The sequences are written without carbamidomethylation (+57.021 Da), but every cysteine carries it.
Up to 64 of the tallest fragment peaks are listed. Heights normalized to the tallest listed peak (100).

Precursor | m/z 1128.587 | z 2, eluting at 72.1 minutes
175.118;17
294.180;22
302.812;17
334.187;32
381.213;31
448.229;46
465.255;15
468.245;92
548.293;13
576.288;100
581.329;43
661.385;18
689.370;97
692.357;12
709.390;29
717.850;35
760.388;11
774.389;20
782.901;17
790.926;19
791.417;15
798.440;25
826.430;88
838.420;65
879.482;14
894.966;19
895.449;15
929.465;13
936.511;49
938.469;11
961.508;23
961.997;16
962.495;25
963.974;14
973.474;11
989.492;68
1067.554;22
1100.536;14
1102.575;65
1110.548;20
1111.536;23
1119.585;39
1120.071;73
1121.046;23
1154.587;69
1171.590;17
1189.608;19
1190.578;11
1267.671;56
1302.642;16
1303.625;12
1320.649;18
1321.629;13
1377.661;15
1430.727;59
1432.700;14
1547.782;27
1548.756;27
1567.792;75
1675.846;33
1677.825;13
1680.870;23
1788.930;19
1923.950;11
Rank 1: [Delta:H(2)C(2)]-LGHNQLHYLSMGGLQISSFK - 75%
Neutral mass: 2255.159 Da
Fragment assignments: [(294.180, "y2+"), (334.187, "b3+"), (381.213, "y3+"), (448.229, "b4+"), (468.245, "y4+"), (548.293, "a5+"), (576.288, "b5+"), (581.329, "y5+"), (689.370, "b6+"), (692.357, "y6-NH3+"), (709.390, "y6+"), (717.850, "b13++"), (774.389, "b14++"), (798.440, "a7+"), (826.430, "b7+"), (838.420, "b15++"), (879.482, "y8+"), (894.966, "b16++"), (929.465, "b17-H2O++"), (936.511, "y9+"), (938.469, "b17++"), (961.997, "y17++"), (962.495, "y17++ isotope"), (973.474, "b18-NH3++"), (989.492, "b8+"), (1067.554, "y10+"), (1102.575, "b9+"), (1119.585, "parent-H2O++"), (1120.071, "parent-NH3++"), (1154.587, "y11+"), (1171.590, "b10-H2O+"), (1189.608, "b10+"), (1267.671, "y12+"), (1302.642, "b11-H2O+"), (1303.625, "b11-NH3+"), (1320.649, "b11+"), (1377.661, "b12+"), (1430.727, "y13+"), (1547.782, "b14+"), (1567.792, "y14+"), (1675.846, "b15+"), (1680.870, "y15+"), (1788.930, "b16+")]

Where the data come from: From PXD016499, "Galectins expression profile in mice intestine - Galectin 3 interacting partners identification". The sample under study is from Mus musculus. The sample: strain: C57BL/6; material: jejunum enterocytes. Digestion protease: trypsin. The peptide ions were fragmented by HCD.